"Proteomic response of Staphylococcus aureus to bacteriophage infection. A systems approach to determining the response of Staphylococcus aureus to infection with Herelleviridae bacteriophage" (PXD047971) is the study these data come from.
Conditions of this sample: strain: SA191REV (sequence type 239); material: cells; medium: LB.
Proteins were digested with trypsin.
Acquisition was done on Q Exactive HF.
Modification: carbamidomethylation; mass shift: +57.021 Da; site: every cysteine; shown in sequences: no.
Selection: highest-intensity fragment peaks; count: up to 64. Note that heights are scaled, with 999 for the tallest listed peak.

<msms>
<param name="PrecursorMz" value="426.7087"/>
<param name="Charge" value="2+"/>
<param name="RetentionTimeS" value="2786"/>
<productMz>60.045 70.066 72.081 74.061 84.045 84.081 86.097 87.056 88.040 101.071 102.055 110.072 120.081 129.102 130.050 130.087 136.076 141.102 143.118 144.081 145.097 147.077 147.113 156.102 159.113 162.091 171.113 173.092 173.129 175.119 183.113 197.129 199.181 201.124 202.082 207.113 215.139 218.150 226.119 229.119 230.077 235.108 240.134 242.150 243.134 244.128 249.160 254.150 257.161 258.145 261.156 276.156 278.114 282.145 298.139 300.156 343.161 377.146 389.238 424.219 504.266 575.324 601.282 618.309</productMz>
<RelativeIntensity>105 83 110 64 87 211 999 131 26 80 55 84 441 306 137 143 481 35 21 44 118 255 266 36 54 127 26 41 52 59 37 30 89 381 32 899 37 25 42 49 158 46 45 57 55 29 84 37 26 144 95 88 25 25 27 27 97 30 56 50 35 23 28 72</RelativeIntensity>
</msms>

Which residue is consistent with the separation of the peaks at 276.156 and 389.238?
Measured gap 113.082 versus residue mass 113.084: a match to leucine or isoleucine (L/I).

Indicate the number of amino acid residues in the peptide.
7 residues.

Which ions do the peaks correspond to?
{"y1 +K": 147.11, "y2 +E": 276.16, "y3 +L": 389.24, "y4 +D": 504.27, "y5 +N": 618.31, "b2 +SF": 235.11, "y1-H2O": 129.10, "y1-NH3": 130.09, "y2-H2O": 258.15, "y5-NH3": 601.28, "a1": 60.05, "a2": 207.11, "DL-CO internal": 201.12, "ND-CO internal": 202.08, "LE-CO internal": 215.14, "DL internal": 229.12, "ND internal": 230.08, "LE internal": 243.13, "NDL internal": 343.16, "FND internal": 377.15, "E-H2O immonium": 84.05, "K-NH3 immonium": 84.08, "L/I immonium": 86.10, "N immonium": 87.06, "D immonium": 88.04, "E immonium": 102.06, "F immonium": 120.08}

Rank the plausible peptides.
SFNDLEK
Probability: 0.98